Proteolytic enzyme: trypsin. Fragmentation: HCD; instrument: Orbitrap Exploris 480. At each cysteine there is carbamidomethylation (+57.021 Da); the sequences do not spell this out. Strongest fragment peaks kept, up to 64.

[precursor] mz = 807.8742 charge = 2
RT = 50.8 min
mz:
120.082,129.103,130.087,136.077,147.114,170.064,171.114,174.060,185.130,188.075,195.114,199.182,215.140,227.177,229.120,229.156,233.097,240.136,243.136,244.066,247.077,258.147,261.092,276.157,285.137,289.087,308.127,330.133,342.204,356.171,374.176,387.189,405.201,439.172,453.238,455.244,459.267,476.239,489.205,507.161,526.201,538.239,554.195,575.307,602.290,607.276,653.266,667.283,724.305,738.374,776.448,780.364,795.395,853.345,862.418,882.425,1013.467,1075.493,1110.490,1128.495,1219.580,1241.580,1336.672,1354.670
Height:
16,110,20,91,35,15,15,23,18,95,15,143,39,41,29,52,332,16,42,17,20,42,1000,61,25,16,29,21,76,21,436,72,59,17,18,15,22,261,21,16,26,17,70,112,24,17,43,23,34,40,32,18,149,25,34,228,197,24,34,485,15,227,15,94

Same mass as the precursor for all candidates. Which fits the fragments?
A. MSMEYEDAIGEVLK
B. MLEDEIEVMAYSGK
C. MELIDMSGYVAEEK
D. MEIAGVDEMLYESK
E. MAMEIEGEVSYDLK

C; MELIDMSGYVAEEK.

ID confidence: very strong
Fragment assignments:
147.114 y1
276.157 y2
405.201 y3
476.239 y4
575.307 y5
738.374 y6
795.395 y7
882.425 y8
1013.467 y9
1128.495 y10
1241.580 y11
1354.670 y12
261.092 b2
374.176 b3
602.290 b5
129.103 y1-H2O
130.087 y1-NH3
258.147 y2-H2O
387.189 y3-H2O
1110.490 y10-H2O
233.097 a2
171.114 internal VA
199.182 internal LI-CO
215.140 internal EL-CO
227.177 internal LI
229.120 internal ID
243.136 internal EL
247.077 internal DM
308.127 internal SGY
330.133 internal AEE
342.204 internal LID
136.077 imm(Y)